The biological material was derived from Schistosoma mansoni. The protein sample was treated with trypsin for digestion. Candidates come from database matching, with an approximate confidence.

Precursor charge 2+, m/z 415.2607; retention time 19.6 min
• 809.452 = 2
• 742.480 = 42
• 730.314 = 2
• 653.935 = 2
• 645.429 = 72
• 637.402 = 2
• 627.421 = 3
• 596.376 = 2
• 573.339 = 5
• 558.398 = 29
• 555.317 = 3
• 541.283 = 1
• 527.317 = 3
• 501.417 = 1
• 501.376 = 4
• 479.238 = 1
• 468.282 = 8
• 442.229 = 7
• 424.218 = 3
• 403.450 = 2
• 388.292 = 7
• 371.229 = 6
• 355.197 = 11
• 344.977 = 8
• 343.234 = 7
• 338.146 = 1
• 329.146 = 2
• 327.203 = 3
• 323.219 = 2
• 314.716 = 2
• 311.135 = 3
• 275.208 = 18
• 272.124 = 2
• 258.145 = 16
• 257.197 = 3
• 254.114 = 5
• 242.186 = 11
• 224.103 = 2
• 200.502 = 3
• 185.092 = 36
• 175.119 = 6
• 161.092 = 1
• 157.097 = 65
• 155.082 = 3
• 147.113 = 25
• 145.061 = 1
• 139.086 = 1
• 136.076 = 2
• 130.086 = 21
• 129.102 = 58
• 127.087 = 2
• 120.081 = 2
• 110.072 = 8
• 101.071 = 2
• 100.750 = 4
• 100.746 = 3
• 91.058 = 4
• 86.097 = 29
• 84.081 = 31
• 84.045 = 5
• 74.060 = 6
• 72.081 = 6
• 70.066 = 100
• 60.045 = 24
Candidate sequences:
1. SPSGLIKK	99%
Modifications: none; Formula: C37H68N10O11; Monoisotopic mass: 828.5069 Da; Precursor error: -0.1 ppm; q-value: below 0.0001
Ions assigned: 147.113 = y(1), 275.208 = y(2), 388.292 = y(3), 501.376 = y(4), 558.398 = y(5), 645.429 = y(6), 323.219 = y(6)(2+), 742.480 = y(7), 185.092 = b(2), 272.124 = b(3), 329.146 = b(4), 442.229 = b(5), 555.317 = b(6), 129.102 = y(1)-H2O, 130.086 = y(1)-NH3, 257.197 = y(2)-H2O, 627.421 = y(6)-H2O, 254.114 = b(3)-H2O, 311.135 = b(4)-H2O, 424.218 = b(5)-H2O, 60.045 = a(1), 157.097 = a(2), 527.317 = a(6), 145.061 = internal SG, 242.186 = internal IK, 258.145 = internal SGL, 355.197 = internal PSGL, 371.229 = internal SGLI, 468.282 = internal PSGLI, 596.376 = internal PSGLIK, 70.066 = Imm-P, 84.081 = Imm-K-NH3, 86.097 = Imm-L/I